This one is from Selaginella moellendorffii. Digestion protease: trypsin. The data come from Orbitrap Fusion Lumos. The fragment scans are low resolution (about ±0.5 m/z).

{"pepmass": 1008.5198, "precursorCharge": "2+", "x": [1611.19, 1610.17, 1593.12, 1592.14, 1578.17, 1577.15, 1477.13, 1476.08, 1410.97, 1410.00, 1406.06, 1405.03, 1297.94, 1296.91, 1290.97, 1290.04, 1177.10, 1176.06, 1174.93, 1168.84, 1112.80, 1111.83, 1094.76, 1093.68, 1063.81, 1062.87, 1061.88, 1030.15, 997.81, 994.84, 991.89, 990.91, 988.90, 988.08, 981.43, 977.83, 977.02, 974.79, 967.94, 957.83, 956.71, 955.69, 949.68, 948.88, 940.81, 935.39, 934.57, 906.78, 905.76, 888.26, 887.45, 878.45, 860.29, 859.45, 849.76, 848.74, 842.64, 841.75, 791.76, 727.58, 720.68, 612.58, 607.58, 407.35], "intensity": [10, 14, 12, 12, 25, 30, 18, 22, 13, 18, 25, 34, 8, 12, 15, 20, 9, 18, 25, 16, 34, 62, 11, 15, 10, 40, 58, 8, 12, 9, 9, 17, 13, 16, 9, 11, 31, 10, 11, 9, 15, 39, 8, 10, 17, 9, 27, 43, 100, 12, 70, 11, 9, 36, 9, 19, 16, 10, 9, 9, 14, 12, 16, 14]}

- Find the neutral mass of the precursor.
  By the relation M = (m/z − 1.00728) × 2, M is 2015.025 Da.

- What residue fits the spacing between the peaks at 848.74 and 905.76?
  The peaks are 57.02 apart, matching glycine (G) with residue mass 57.02.

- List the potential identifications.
  AGDPVTADDLGVGGALTVLM[Oxidation]K 99%

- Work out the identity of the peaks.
  * 607.58 = y5
* 612.58 = b7
* 720.68 = y6
* 727.58 = b8
* 791.76 = y7
* 842.64 = b9
* 848.74 = y8
* 849.76 = y8 isotope
* 887.45 = y18++
* 905.76 = y9
* 906.78 = y9 isotope
* 955.69 = b10
* 956.71 = b10 isotope
* 1061.88 = y11
* 1062.87 = y11 isotope
* 1111.83 = b12
* 1112.80 = b12 isotope
* 1168.84 = b13
* 1174.93 = y12
* 1176.06 = y12 isotope
* 1290.04 = y13
* 1290.97 = y13 isotope
* 1296.91 = b15
* 1297.94 = b15 isotope
* 1405.03 = y14
* 1406.06 = y14 isotope
* 1410.00 = b16
* 1410.97 = b16 isotope
* 1476.08 = y15
* 1477.13 = y15 isotope
* 1577.15 = y16
* 1578.17 = y16 isotope
* 1592.14 = b18-H2O
* 1593.12 = b18-H2O isotope
* 1610.17 = b18
* 1611.19 = b18 isotope

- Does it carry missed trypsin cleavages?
  Missed cleavages: none.

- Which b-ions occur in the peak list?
  b7, b8, b9, b10, b12, b13, b15, b16 and b18.

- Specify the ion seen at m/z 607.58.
  That's y5 at m/z 607.58, in other words the last 5 residues (TVLMK), charge 1+.

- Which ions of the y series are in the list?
  y5, y6, y7, y8, y9, y11, y12, y13, y14, y15, y16 and y18.